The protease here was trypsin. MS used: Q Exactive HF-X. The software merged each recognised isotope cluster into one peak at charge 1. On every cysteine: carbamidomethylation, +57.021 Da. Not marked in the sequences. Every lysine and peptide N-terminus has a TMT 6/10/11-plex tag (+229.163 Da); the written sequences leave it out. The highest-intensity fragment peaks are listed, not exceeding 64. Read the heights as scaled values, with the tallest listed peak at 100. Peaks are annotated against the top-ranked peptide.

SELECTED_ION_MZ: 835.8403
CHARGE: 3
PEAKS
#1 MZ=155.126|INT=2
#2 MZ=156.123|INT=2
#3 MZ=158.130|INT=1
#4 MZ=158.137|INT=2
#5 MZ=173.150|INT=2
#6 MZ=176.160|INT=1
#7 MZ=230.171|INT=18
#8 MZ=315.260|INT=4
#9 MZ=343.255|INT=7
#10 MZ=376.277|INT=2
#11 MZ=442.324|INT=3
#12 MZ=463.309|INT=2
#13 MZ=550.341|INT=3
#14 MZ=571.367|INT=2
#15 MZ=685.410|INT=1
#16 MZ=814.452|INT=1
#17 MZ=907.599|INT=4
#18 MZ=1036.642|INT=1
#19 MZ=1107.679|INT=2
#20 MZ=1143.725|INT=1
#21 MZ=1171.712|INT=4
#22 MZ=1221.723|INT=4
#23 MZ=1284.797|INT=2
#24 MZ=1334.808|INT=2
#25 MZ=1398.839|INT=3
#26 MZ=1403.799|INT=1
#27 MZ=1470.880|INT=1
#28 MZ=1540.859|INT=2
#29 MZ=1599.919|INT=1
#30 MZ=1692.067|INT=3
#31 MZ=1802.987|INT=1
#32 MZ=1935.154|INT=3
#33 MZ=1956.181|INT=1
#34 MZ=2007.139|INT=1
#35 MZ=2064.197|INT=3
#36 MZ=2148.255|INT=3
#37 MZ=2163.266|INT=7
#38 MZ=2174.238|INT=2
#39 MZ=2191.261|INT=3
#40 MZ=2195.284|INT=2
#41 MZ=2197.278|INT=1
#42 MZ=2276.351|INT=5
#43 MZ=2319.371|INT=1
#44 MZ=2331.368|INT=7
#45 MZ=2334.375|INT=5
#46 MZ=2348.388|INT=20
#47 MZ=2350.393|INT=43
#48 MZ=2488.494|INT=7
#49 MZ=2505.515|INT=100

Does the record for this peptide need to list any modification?
No.

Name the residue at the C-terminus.
Residue: lysine (K).

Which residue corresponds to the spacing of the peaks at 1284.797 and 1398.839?
Peak-to-peak difference 114.042; matches asparagine (N), residue mass 114.043.

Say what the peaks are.
- 376.277: y1 +K
- 463.309: y2 +S
- 550.341: y3 +S
- 907.599: y4 +K
- 1036.642: y5 +E
- 1107.679: y6 +A
- 1221.723: y7 +N
- 1334.808: y8 +I
- 1692.067: y9 +K
- 1935.154: y11 +NE
- 2064.197: y12 +E
- 2163.266: y13 +V
- 343.255: b1 +I
- 442.324: b2 +V
- 571.367: b3 +E
- 685.410: b4 +N
- 814.452: b5 +E
- 1171.712: b6 +K
- 1284.797: b7 +I
- 1398.839: b8 +N
- 1956.181: b11 +AEK
- 315.260: a1
- 1143.725: a6
- 2505.515: parent
- 230.171: intact tag

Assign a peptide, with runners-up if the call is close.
{"IVENEKINAEKSSK": 0.99}